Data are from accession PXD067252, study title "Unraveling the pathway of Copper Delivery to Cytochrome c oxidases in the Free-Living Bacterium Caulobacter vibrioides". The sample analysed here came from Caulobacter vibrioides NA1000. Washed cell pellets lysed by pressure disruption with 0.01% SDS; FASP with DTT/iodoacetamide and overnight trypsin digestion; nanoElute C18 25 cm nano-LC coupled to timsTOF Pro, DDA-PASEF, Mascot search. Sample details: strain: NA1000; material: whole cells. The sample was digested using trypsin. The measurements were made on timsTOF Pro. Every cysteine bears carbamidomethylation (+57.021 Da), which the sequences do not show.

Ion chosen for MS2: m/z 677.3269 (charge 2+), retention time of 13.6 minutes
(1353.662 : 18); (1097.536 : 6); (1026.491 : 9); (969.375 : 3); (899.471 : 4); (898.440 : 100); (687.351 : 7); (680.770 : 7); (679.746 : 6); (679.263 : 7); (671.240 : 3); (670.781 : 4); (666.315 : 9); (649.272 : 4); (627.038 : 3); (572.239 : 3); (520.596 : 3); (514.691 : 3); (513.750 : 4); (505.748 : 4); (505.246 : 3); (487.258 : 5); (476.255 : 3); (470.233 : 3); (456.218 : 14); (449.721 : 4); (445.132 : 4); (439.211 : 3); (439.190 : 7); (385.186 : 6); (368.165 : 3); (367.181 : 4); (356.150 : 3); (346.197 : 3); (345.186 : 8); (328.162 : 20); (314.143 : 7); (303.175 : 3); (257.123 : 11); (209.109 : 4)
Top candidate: AANAQPGGAEPSGAR
Confidence: fairly high
Close rivals: nothing close
Mods: none
Monoisotopic mass: 1352.6433 Da
Bonds covered: 6 of 14
Source protein: FecR family protein (CCNA_02791, A0A0H3CBH1)
Residues: 8-22
Organism: Caulobacter vibrioides
Fragment matches:
  257.123 b3
  303.175 y3
  314.143 internal-NAQ
  328.162 b4
  439.190 b5-NH3
  449.721 y10++
  456.218 b5
  470.233 y5-NH3
  487.258 y5
  513.750 y11++
  687.351 y7
  898.440 y10
  1026.491 y11
  1097.536 y12